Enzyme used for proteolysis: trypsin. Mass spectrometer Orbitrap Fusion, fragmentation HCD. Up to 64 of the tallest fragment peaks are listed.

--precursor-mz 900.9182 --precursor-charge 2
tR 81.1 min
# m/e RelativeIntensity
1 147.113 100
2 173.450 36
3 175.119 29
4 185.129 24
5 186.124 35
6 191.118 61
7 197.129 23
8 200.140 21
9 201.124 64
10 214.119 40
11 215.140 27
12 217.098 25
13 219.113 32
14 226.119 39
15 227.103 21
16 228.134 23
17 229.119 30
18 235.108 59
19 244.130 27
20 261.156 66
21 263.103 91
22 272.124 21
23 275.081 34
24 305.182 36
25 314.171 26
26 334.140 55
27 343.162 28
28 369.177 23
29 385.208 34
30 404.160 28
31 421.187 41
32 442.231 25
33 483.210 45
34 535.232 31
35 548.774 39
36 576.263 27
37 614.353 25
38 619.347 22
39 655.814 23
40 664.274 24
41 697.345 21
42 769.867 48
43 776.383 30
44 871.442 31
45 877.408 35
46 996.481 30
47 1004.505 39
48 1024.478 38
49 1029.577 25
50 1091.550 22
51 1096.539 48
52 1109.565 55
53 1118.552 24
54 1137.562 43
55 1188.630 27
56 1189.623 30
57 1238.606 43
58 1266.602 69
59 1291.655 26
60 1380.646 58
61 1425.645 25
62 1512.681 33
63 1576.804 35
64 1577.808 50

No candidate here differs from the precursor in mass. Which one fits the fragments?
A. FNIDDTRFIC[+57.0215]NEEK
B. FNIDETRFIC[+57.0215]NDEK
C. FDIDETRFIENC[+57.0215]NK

C.

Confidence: secure, 99%
Annotation: y(1) = 147.113; b(2) = 263.103; b(10) = 1266.602; y(2) = 261.156; a(2) = 235.108; b(11) = 1380.646; a(9) = 1109.565; y(12)^2 = 769.867; a(10) = 1238.606; b(9) = 1137.562; y(3) = 421.187; b(8) = 1024.478; b(7) = 877.408; y(4) = 535.232; a(8) = 996.481; y(3)-17 = 404.160; y(2)-17 = 244.130; y(11) = 1425.645; y(5) = 664.274; y(10)^2 = 655.814